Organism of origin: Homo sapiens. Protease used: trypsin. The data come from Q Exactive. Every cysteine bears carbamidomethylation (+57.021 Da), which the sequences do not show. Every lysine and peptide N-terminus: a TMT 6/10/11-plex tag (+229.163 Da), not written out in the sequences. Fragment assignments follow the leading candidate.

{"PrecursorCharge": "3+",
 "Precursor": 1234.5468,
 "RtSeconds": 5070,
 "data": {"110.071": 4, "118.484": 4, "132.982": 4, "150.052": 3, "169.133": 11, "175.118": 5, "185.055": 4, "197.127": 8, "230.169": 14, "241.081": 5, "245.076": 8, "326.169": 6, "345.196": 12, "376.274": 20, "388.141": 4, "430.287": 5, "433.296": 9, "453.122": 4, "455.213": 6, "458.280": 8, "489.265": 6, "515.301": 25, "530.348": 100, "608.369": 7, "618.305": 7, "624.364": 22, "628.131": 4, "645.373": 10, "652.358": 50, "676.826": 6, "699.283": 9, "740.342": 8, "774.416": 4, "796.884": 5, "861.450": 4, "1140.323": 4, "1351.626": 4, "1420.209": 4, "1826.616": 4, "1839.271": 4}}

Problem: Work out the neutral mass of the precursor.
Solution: Result 3700.619 Da; calc: (m/z − 1.00728) × 3.

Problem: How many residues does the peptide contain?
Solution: Peptide length = 29 residues.

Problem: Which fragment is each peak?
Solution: 110.07 immonium H, 169.13 int. PV-CO, 197.13 int. PV, 230.17 tag ion, 245.08 int. ED, 326.17 int. PVE, 345.20 b1, 376.27 y1, 388.14 int. SGDQ, 430.29 a2, 433.30 y2, 455.21 int. PVEE, 458.28 b2, 489.27 b7++, 515.30 b3, 530.35 y3, 618.31 b9++, 624.36 a4, 645.37 y4, 652.36 b4, 699.28 int. PVEEED, 740.34 b11++, 774.42 y5, 796.88 b12++, 861.45 y6

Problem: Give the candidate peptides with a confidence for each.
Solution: DLGHPVEEEDELESGDQEDEDDESEDPGK (fairly high, 90%)

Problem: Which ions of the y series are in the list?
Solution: y1, y2, y3, y4, y5 and y6.

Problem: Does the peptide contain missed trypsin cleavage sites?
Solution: No, none.

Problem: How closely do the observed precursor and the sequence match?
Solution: m/z (calc) = 1234.5377; error = +7.4 ppm.

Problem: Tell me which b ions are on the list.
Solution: b1, b2, b3, b4, b7, b9, b11 and b12.